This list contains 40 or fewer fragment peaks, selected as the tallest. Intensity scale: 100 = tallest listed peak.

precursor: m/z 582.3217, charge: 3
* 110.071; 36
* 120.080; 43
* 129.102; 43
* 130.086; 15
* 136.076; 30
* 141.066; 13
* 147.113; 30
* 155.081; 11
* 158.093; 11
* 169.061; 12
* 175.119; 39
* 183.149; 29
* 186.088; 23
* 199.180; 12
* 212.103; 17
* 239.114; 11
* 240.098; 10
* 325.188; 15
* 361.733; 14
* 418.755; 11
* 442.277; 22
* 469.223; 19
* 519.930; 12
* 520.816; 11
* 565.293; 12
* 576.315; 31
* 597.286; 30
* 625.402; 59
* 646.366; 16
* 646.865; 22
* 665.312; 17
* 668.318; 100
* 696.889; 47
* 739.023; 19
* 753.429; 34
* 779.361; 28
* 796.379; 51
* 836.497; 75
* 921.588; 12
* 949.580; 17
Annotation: 175.12 y1, 469.22 y3, 597.29 y4, 668.32 y5, 796.38 y6, 625.40 b5, 361.73 b6 2+, 836.50 b7, 418.76 b7 2+, 949.58 b8, 158.09 y1-NH3, 779.36 y6-NH3, 199.18 a2, 921.59 a8, 576.32 parent-H2O 3+, 212.10 internal PN, 325.19 internal PNL, 136.08 imm(Y)
Sequence: LLRLEPNLQAQMYR [secure, 99%]
Cleavages seen: 8 of 13
Termini: one end was not made by the enzyme
Stretches of unproven order: L1-E5, M12-Y13

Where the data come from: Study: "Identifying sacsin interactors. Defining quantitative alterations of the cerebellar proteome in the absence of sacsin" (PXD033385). The study covers Homo sapiens and Mus musculus. The sample: strain: C57BL/6; material: cerebellum; genotype: Sacs knockout; extract: whole tissue lysate (8 M urea); method: Orbitrap Exploris 480. The enzyme used for digestion was trypsin. Note that fragmentation was by HCD.